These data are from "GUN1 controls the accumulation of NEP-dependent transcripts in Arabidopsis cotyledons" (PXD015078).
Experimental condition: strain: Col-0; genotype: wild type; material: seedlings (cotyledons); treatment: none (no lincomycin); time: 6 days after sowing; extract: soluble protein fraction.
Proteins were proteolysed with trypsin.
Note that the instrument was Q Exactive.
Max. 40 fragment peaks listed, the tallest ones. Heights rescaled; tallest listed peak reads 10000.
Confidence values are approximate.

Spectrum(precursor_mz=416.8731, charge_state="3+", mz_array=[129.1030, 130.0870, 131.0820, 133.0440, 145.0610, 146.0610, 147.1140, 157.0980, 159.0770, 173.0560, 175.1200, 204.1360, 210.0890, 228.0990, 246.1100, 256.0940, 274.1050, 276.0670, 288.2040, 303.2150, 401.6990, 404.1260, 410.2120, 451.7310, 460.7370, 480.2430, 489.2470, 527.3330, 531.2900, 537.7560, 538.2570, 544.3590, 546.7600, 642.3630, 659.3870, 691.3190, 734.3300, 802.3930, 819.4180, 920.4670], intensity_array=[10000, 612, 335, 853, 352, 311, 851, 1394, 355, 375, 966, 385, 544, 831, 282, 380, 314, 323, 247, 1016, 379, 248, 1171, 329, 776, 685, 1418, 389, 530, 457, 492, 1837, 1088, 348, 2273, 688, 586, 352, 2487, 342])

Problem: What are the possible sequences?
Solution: GVDGTC[Carbamidomethyl]DQIRK, probability 0.99

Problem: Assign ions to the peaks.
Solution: a2 (129.1030), y1-NH3 (130.0870), internal-GT-CO (131.0820), Imm-C(cam) (133.0440), internal-DG-CO (145.0610), y1 (147.1140), b2 (157.0980), internal-GT (159.0770), internal-DG (173.0560), internal-DGT-H2O (256.0940), internal-DGT (274.1050), internal-C[Carbamidomethyl]D (276.0670), y2 (303.2150), y6-NH3(2+) (401.6990), internal-C[Carbamidomethyl]DQ (404.1260), y6(2+) (410.2120), y7-H2O(2+) (451.7310), y7(2+) (460.7370), y8-H2O(2+) (480.2430), y8(2+) (489.2470), y4-NH3 (527.3330), y9-H2O(2+) (537.7560), y9-H2O(2+) M+1 (538.2570), y4 (544.3590), y9(2+) (546.7600), y5-NH3 (642.3630), y5 (659.3870), y6-NH3 (802.3930), y6 (819.4180), y7 (920.4670)

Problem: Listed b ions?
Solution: b2.